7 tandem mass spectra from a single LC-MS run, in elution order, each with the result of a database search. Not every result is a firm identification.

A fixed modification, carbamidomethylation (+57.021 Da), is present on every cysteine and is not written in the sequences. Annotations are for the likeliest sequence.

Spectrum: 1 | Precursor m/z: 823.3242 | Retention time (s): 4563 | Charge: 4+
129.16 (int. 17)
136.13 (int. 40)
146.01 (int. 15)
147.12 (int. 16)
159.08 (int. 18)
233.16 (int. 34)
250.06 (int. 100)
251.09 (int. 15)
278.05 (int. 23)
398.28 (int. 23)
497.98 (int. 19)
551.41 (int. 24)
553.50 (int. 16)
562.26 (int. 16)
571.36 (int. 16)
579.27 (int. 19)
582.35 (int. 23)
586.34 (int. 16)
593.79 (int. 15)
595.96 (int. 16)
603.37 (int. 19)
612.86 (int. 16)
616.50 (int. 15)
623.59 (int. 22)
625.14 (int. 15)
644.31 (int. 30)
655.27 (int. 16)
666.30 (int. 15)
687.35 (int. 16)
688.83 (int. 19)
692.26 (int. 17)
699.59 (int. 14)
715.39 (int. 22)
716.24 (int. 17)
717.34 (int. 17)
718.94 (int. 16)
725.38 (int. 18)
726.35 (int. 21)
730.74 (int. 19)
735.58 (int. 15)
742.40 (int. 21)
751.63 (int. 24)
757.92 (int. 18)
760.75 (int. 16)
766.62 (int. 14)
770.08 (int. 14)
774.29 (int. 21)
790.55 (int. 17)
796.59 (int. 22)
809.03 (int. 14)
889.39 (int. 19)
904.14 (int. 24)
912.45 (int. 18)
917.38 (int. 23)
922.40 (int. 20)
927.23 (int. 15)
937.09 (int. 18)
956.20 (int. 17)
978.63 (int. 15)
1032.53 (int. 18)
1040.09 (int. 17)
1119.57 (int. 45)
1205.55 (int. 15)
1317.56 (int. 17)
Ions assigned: 147.12 (y1 +K), 398.28 (y3 +NH), 715.39 (y6 +SET), 917.38 (y8 +SD), 1032.53 (y9 +D), 1119.57 (y10 +S), 278.05 (b2 +NY), 1317.56 (b11), 129.16 (y1-H2O), 250.06 (a2), 978.63 (b16 2+ or y17-H2O 2+), 136.13 (imm Y)
Proposed peptides:
- NYLNDMHDSNLQNNS[Phospho]DSESDSDSETNHK | 40%
- NYLNDMHDS[Phospho]NLQNNSDSESDSDSETNHK | 25%
- NYLNDMHDSNLQNNSDS[Phospho]ESDSDSETNHK | 20%
- NYLNDMHDSNLQNNSDSES[Phospho]DSDSETNHK | 10%
The doubt is over which residue is modified.
Precursor neutral mass: 3289.268 Da

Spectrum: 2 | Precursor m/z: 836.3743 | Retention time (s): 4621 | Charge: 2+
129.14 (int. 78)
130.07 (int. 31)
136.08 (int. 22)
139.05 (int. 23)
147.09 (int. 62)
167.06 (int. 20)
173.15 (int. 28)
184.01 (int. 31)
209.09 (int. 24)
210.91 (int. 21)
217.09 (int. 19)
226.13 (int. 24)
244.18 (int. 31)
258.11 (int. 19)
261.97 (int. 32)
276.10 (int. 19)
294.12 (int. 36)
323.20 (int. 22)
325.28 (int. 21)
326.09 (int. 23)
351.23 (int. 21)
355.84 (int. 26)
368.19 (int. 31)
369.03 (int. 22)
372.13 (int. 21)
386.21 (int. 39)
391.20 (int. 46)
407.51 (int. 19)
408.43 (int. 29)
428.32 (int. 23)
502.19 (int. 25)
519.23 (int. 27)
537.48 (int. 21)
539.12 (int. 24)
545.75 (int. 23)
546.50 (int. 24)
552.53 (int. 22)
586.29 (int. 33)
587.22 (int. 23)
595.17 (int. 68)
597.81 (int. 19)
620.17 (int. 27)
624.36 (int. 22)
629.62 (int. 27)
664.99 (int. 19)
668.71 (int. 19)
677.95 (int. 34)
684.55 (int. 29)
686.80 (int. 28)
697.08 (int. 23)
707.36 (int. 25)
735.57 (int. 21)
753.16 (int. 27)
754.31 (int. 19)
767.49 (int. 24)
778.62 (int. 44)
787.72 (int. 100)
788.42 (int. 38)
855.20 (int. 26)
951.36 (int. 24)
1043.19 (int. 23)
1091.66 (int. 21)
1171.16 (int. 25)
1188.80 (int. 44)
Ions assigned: 147.09 (y1 +K), 294.12 (y2 +F), 408.43 (y3 +N), 624.36 (y5 +SE), 753.16 (y6 +E), 1091.66 (y9 +PKL), 546.50 (y9 2+), 1188.80 (y10 +P), 595.17 (y10 2+), 735.57 (y12 2+ +NS[Phospho]), 677.95 (b6), 129.14 (y1-H2O), 276.10 (y2-H2O), 386.21 (b4-H3PO4), 519.23 (y4-H2O or b10-H3PO4 2+), 537.48 (y4 or y9-H2O 2+), 787.72 (parent-H3PO4 2+)
Proposed peptides:
- SDNS[Phospho]PPKLESENFK | 75%
- S[Phospho]DNSPPKLESENFK | 20%
The doubt is over which residue is modified.
Precursor neutral mass: 1670.734 Da

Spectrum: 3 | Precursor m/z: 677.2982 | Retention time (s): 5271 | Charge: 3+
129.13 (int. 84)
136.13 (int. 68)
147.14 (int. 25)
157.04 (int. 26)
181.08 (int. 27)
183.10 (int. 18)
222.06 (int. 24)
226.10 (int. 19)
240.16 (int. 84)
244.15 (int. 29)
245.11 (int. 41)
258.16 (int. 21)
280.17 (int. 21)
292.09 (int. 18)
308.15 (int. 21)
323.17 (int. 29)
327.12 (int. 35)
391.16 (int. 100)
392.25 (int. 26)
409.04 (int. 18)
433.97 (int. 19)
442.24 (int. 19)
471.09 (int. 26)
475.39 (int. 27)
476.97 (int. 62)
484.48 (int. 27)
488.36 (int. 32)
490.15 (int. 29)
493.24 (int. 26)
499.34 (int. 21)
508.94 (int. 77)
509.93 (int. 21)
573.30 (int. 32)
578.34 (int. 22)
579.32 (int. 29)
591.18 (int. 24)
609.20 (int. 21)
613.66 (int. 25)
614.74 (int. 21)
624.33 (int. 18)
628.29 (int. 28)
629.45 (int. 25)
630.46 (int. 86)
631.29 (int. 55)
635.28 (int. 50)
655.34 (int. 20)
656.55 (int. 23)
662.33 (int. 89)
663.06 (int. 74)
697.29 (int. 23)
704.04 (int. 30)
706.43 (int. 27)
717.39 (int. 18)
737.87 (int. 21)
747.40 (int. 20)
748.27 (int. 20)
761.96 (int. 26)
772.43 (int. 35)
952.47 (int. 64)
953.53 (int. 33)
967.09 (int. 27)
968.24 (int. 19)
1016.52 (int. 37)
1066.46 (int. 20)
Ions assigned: 488.36 (y4), 635.28 (y5 +F), 772.43 (y6 +H), 1016.52 (y8 +PM[Oxidation]), 508.94 (y8 2+), 662.33 (y11 2+ +PPL), 258.16 (b2 +EK), 704.04 (y12-H3PO4 2+), 747.40 (y13-H3PO4 2+), 240.16 (b2-H2O), 609.20 (b5-H3PO4), 706.43 (b6-H3PO4), 442.24 (y11 3+ or b7-H2O 2+)
Proposed peptides:
- EKT[Phospho]ST[Phospho]PPLPM[Oxidation]HFNAQR | 65%
- EKTS[Phospho]T[Phospho]PPLPM[Oxidation]HFNAQR | 20%
- EKT[Phospho]S[Phospho]TPPLPM[Oxidation]HFNAQR | 10%
The doubt is over which residue is modified.
Precursor neutral mass: 2028.873 Da

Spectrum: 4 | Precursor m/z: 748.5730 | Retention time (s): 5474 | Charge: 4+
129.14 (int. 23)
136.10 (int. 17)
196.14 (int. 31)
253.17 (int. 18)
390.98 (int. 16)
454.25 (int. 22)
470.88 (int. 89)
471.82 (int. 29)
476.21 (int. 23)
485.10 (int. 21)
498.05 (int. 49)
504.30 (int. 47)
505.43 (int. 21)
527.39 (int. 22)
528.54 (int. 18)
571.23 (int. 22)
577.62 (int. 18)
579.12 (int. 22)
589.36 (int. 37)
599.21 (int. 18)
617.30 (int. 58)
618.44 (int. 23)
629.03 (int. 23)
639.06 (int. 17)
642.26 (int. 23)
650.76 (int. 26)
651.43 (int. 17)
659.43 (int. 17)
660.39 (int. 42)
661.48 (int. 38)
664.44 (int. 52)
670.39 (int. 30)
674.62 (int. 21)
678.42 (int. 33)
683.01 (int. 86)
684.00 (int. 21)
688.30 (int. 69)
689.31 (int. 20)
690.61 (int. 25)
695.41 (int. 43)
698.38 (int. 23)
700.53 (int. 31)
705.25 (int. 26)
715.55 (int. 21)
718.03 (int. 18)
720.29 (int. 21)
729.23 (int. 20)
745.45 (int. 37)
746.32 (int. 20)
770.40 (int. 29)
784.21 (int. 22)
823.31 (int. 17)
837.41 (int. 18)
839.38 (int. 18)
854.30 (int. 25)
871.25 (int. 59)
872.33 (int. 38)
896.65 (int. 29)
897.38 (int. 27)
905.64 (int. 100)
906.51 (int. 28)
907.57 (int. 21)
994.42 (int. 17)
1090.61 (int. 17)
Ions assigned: 498.05 (y4), 599.21 (y5 +T), 770.40 (y7 +GN), 454.25 (y8 2+ +H), 994.42 (y9 +S), 629.03 (y11 2+ +FD), 664.44 (y12 2+ +A), 729.23 (y13 2+ +E), 390.98 (b3 +RFS), 196.14 (b3 2+), 504.30 (b4 +I), 617.30 (b5 +I), 688.30 (b6 +A), 745.45 (b7 +G), 670.39 (b6-H2O), 129.14 (a1), 485.10 (b9 2+ or b10-H3PO4 2+), 505.43 (b4 isotope), 618.44 (b5 isotope), 689.31 (b6 isotope), 746.32 (b7 isotope)
Proposed peptides:
- RFSIIAGGS[Phospho]PSSS[Phospho]QEAFDSHGNTEHGR | 35%
- RFSIIAGGS[Phospho]PSS[Phospho]SQEAFDSHGNTEHGR | 30%
- RFSIIAGGS[Phospho]PS[Phospho]SSQEAFDSHGNTEHGR | 25%
The doubt is over which residue is modified.
Precursor neutral mass: 2990.263 Da

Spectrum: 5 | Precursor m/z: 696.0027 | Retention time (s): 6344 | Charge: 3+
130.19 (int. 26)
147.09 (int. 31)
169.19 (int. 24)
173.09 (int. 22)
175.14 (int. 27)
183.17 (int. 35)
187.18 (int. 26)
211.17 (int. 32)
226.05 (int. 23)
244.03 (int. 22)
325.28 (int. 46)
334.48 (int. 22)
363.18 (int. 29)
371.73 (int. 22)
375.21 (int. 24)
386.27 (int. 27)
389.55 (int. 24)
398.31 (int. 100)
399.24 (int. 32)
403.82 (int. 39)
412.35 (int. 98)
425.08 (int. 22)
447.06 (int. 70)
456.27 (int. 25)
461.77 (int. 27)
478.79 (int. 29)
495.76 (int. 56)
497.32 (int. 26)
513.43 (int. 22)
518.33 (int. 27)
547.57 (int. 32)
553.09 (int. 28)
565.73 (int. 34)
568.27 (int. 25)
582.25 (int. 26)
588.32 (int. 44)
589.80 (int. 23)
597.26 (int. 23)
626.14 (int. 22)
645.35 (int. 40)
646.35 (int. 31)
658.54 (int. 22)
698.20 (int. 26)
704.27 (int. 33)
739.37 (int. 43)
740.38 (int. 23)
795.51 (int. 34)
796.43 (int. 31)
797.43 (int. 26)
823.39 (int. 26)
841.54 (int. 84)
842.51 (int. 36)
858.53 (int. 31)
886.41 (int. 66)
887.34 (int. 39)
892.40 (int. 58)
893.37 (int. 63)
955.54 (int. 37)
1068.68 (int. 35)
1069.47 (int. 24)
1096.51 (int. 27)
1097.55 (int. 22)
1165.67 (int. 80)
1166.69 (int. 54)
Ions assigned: 175.14 (y1 +R), 893.37 (y7), 495.76 (y8 2+ +P), 739.37 (b7), 886.41 (b8 +F), 1096.51 (b10 +PL), 568.27 (y4-NH3), 698.20 (y6-H3PO4), 244.03 (a2 or y4-H3PO4 2+), 597.26 (b5 or b11 2+), 892.40 (y8-H3PO4 or b16 2+), 740.38 (b7 isotope), 887.34 (b8 isotope), 1097.55 (b10 isotope)
Proposed peptides:
- RDPEVAAFPLPPPNS[Phospho]NER | 99%
Mods: phosphorylation on S15
Share of listed intensity explained: 23%
Precursor neutral mass: 2084.986 Da

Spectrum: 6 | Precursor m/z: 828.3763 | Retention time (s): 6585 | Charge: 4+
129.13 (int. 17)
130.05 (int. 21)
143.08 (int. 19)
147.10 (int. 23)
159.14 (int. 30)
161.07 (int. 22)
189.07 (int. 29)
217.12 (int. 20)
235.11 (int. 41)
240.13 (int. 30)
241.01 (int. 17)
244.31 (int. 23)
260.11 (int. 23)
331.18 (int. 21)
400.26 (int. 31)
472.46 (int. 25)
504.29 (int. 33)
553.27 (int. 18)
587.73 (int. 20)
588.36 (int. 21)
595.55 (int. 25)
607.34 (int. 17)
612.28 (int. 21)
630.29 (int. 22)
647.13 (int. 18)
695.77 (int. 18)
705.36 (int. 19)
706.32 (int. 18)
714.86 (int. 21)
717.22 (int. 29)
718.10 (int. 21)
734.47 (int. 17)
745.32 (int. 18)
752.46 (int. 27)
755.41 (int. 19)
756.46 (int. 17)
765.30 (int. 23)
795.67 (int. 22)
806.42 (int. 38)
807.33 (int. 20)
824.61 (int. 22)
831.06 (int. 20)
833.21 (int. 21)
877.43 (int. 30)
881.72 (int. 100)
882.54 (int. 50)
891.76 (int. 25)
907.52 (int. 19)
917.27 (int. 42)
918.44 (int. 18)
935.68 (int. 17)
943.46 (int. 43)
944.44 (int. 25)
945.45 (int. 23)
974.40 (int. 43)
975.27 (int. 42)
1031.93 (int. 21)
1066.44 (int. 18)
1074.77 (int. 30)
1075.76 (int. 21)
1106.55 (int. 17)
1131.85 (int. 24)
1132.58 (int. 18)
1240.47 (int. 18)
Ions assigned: 147.10 (y1 +K), 260.11 (y2 +L), 504.29 (y4 +PF), 705.36 (y6 +SN), 806.42 (y7 +T), 943.46 (y8 +H), 472.46 (y8 2+), 881.72 (y15 2+), 917.27 (y16 2+ +A), 974.40 (y17 2+ +D), 1074.77 (y19 2+ +SL), 1131.85 (y20 2+ +N), 189.07 (b2 +ST), 833.21 (b7), 130.05 (y1-NH3), 161.07 (a2), 807.33 (y7 isotope), 944.44 (y8 isotope)
Proposed peptides:
- STST[Phospho]NDFSENSLDAPHDQEVIHTSNPFLK | 45%
- STSTNDFS[Phospho]ENSLDAPHDQEVIHTSNPFLK | 30%
- STSTNDFSENS[Phospho]LDAPHDQEVIHTSNPFLK | 10%
- STS[Phospho]TNDFSENSLDAPHDQEVIHTSNPFLK | 10%
The doubt is over which residue is modified.
Precursor neutral mass: 3309.476 Da

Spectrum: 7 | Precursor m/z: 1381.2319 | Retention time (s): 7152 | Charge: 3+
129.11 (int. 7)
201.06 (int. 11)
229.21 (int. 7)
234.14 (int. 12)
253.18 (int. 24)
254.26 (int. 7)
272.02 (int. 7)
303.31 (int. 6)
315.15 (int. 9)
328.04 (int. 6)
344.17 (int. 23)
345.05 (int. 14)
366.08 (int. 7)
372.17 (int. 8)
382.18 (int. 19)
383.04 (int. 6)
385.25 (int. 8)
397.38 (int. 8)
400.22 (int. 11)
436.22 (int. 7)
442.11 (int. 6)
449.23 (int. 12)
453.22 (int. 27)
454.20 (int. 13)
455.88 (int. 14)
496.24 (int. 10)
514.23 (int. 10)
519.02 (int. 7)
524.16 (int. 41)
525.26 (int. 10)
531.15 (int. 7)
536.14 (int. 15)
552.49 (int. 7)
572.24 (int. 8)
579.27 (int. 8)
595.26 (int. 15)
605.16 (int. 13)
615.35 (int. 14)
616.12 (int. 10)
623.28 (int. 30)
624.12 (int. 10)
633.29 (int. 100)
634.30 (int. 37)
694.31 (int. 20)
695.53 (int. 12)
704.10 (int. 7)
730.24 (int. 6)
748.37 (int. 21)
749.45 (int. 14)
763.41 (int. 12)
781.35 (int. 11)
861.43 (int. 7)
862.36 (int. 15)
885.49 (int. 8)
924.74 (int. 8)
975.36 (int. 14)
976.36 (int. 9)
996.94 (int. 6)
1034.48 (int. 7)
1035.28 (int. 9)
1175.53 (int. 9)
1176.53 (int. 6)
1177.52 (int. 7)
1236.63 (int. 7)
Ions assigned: 234.14 (y2 +SK), 449.23 (y4 +SQ), 536.14 (y5 +S), 633.29 (y6 +P), 748.37 (y7 +D), 861.43 (y8 +L), 975.36 (y9 +N), 1175.53 (y11 +AE), 253.18 (b2 +DH), 382.18 (b3 +E), 453.22 (b4 +A), 524.16 (b5 +A), 623.28 (b6 +V), 694.31 (b7 +A), 781.35 (b8 +S), 531.15 (b10 2+ +VT[Phospho]), 129.11 (y1-H2O), 344.17 (y3-H2O), 615.35 (y6-H2O), 730.24 (y7-H2O), 763.41 (b8-H2O), 862.36 (b9-H2O), 1034.48 (b11-H3PO4), 496.24 (a5), 595.26 (a6), 383.04 (b3 isotope), 525.26 (b5 isotope), 624.12 (b6 isotope), 634.30 (y6 isotope), 976.36 (y9 isotope)
Proposed peptides:
- DHEAAVASVT[Phospho]AADNDDPMDIDDTDADTDAENLDPSSQSK | 35%
- DHEAAVASVTAADNDDPMDIDDTDADT[Phospho]DAENLDPSSQSK | 25%
- DHEAAVAS[Phospho]VTAADNDDPMDIDDTDADTDAENLDPSSQSK | 20%
- DHEAAVASVTAADNDDPMDIDDT[Phospho]DADTDAENLDPSSQSK | 15%
The doubt is over which residue is modified.
Precursor neutral mass: 4140.674 Da

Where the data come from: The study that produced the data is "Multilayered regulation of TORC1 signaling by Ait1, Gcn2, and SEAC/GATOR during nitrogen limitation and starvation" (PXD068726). Sampled organism(s): Saccharomyces cerevisiae. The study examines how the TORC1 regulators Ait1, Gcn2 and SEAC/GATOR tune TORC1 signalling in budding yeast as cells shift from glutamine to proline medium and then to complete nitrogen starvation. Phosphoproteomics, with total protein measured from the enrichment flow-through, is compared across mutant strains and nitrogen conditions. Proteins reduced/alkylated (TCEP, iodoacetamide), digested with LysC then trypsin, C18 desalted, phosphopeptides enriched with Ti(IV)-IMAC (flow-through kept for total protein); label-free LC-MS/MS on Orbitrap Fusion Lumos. Cleaved with trypsin. Run on Orbitrap Fusion Lumos. Low-resolution MS/MS; allow 0.5 m/z on fragment masses.